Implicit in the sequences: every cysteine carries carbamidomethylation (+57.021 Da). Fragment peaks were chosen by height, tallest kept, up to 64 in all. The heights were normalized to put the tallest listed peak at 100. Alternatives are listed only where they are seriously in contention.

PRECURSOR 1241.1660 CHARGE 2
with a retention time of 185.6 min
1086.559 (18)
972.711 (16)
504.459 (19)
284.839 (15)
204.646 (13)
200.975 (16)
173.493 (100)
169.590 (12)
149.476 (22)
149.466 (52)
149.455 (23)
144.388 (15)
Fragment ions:
1086.559,y9
Possible peptides:
#1 LTEAGIPLEVTTGIFSNISSIYR (confidence 60%)
#2 something unlisted (confidence 40%)

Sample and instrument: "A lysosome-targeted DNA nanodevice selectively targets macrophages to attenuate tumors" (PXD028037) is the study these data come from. Sample from Mus musculus. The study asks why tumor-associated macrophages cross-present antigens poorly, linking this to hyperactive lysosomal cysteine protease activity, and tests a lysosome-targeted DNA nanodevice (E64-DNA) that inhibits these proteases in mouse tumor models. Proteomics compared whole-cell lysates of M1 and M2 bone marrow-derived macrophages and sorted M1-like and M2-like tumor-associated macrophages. Enzyme: trypsin. Peptides were fragmented with HCD and the spectra were recorded on Orbitrap Fusion Lumos.